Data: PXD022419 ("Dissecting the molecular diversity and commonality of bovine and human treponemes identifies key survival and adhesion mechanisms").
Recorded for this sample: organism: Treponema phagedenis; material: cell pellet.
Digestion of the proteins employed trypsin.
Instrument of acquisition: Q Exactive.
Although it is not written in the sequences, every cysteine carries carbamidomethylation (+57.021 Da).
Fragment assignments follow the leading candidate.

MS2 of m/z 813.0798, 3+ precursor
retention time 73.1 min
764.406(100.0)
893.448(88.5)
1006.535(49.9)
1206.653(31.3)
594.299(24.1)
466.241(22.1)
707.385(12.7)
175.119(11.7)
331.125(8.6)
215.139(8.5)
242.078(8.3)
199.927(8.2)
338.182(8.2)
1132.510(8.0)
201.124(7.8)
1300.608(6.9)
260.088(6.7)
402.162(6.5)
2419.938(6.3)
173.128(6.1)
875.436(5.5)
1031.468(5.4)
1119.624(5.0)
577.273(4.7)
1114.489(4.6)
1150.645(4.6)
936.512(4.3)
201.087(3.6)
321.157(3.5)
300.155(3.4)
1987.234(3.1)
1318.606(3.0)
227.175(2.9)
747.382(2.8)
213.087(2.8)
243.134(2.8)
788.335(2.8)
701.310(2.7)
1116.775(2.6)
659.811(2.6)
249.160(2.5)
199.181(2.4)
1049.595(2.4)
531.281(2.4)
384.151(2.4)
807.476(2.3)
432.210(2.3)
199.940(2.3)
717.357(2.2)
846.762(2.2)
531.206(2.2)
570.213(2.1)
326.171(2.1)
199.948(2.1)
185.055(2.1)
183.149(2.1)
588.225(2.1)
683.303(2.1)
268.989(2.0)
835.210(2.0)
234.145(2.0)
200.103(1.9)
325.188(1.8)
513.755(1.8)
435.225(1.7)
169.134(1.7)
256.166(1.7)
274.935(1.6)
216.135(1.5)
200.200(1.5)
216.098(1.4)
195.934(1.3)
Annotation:
173.128 int IS-CO
175.119 y1
185.055 b2-H2O
199.181 int LL-CO
200.103 int GAA
201.087 int AE
201.124 int IS
215.139 int LE-CO
216.098 int SGA
216.135 int SK
227.175 int LL
242.078 b3-H2O
243.134 int LE
260.088 b3
300.155 int EGI
321.157 y2-NH3
331.125 b4
338.182 y2
384.151 b5-H2O
402.162 b5
432.210 int SKDT
466.241 y4
531.206 b6
570.213 b7-H2O
577.273 y5-NH3
588.225 b7
594.299 y5
659.811 b14++
683.303 b8-H2O
701.310 b8
707.385 y6
747.382 y7-NH3
764.406 y7
788.335 b9
875.436 y8-H2O
893.448 y8
1006.535 y9
1031.468 b11
1114.489 b12-H2O
1119.624 y10
1132.510 b12
1206.653 y11
1300.608 b14-H2O
1318.606 b14
Possible peptides:
1. DSGAAEGISKDTVSLLEGLQGAYR: high, 99%
Molecular formula: C103H169N29O39
Theoretical neutral mass: 2436.2132 Da
Error: +1.8 ppm
Matched intensity: 87%
Cleavages seen: 19 of 23
Precursor neutral mass: 2436.218 Da
Residues the ladder does not order: D1-G3, K10-D11, G21-A22